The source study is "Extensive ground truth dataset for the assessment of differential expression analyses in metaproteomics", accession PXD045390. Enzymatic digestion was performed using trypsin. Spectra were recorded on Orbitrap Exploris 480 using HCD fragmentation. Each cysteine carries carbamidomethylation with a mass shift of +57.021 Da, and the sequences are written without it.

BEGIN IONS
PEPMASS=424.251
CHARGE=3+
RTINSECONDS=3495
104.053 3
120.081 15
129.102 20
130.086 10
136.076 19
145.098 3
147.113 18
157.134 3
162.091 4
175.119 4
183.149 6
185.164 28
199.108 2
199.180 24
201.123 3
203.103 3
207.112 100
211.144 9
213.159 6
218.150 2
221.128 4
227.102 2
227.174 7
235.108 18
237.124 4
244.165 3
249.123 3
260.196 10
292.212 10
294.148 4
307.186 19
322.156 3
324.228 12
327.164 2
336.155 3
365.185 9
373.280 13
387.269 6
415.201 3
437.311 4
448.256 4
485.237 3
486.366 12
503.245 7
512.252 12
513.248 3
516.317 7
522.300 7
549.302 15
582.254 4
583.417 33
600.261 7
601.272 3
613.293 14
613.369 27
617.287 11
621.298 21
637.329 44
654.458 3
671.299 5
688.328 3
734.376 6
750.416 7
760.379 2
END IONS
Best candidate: DKTTGNAPILLK [0.99]
Chemical formula: C56H99N15O18
Fragment ions: [(147.113, "y1+"), (260.196, "y2+"), (373.280, "y3+"), (486.366, "y4+"), (583.417, "y5+"), (292.212, "y5++"), (654.458, "y6+"), (503.245, "b5+"), (617.287, "b6+"), (688.328, "b7+"), (129.102, "y1-H2O+"), (130.086, "y1-NH3+"), (227.102, "b2-NH3+"), (327.164, "b3-H2O+"), (485.237, "b5-H2O+"), (600.261, "b6-NH3+"), (671.299, "b7-NH3+"), (336.155, "b7-NH3++"), (324.228, "internal-PIL"), (437.311, "internal-PILL")]